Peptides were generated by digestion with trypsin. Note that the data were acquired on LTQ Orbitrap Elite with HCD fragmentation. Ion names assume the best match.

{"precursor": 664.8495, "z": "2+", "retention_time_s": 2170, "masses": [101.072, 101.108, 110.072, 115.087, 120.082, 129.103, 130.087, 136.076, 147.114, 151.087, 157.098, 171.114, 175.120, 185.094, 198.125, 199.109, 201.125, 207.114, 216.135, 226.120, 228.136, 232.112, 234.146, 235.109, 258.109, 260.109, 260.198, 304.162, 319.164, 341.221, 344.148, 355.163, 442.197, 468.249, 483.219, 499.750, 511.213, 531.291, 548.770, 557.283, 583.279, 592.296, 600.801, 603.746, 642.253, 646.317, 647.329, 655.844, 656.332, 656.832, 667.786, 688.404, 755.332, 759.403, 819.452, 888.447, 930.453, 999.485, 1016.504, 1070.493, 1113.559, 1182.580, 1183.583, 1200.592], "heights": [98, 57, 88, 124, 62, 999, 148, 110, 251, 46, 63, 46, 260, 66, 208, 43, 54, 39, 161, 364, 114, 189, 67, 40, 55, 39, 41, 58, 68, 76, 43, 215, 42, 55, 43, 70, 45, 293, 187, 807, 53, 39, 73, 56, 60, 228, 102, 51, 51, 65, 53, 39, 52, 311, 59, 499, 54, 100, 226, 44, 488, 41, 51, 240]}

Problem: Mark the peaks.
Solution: 175.120 is y1, 304.162 is y2, 531.291 is y4, 646.317 is y5, 759.403 is y6, 888.447 is y7, 1016.504 is y8, 1113.559 is y9, 557.283 is y9(2+), 1200.592 is y10, 600.801 is y10(2+), 216.135 is b2, 999.485 is y8-17, 499.750 is y8-18(2+), 548.770 is y9-17(2+), 1182.580 is y10-18, 198.125 is b2-18, 199.109 is b2-17, 101.108 is a1, 655.844 is precursor-18(2+), 656.332 is precursor-17(2+), 157.098 is internal-SP-28, 185.094 is internal-SP, 226.120 is internal-PQ, 228.136 is internal-NL, 258.109 is internal-QE, 355.163 is internal-PQE, 442.197 is internal-SPQE, 468.249 is internal-PQEI, 583.279 is internal-PQEID, 101.072 is immonium Q, 656.832 is precursor-17(2+) isotope, 1183.583 is y10-18 isotope

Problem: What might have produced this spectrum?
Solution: KSPQEIDNLER
Confidence: secure
Probable co-eluting peptide: C[Carbamidomethyl]VNHMINSNIK [z=2] - 147.114 is y1, 260.109 is b2, 260.198 is y2, 511.213 is b4, 642.253 is b5, 688.404 is y6, 755.332 is b6